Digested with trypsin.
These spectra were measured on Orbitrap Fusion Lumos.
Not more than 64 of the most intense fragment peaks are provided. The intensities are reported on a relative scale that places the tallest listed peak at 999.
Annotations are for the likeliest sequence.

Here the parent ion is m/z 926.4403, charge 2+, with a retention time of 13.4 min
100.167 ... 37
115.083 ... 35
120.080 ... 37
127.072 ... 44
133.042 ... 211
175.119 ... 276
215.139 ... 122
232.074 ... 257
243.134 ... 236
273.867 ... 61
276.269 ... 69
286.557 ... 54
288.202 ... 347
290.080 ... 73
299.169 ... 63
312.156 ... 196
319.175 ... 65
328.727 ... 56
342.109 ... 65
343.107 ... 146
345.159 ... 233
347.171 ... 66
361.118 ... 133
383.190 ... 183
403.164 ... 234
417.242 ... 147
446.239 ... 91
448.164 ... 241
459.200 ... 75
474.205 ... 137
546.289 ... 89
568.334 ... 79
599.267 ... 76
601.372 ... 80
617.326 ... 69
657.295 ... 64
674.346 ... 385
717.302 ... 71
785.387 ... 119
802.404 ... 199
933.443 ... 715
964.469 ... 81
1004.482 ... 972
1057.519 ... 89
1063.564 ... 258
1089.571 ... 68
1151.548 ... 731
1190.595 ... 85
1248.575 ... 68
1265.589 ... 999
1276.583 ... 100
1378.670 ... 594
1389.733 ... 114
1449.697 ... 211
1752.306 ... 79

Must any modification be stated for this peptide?
Yes, the peptide carries carbamidomethylation on C3.

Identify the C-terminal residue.
That is arginine (R).

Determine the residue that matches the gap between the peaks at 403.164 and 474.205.
Here the gap is 71.041, a match for alanine (A) with its residue mass of 71.037.

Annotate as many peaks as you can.
120.080 F immonium, 133.042 C(cam) immonium, 175.119 y(1), 215.139 a(2), 232.074 int(C[Carbamidomethyl]A), 243.134 b(2), 288.202 y(2), 290.080 int(EC[Carbamidomethyl]), 299.169 int(ALN), 343.107 int(EC[Carbamidomethyl]A-H2O), 345.159 int(C[Carbamidomethyl]AL), 361.118 int(EC[Carbamidomethyl]A), 403.164 b(3), 417.242 y(3), 446.239 int(ALNF), 459.200 int(C[Carbamidomethyl]ALN), 474.205 b(4), 546.289 y(4), 617.326 y(5), 674.346 y(6), 802.404 y(7), 933.443 y(8), 1004.482 y(9), 1151.548 y(10), 1248.575 y(11)-NH3, 1265.589 y(11), 1378.670 y(12)

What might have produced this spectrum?
IEC[Carbamidomethyl]ALNFAMQGAEEIR
Certainty: confident
Could also be: n/a

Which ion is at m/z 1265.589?
m/z 1265.589 corresponds to y(11), i.e. the last 11 residues (NFAMQGAEEIR), charge 1+.

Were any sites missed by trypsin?
The peptide contains none.

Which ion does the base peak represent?
m/z 1265.589, ion y(11), the last 11 residues (NFAMQGAEEIR), charge 1+.

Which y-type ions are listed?
y1, y2, y3, y4, y5, y6, y7, y8, y9, y10, y11 and y12.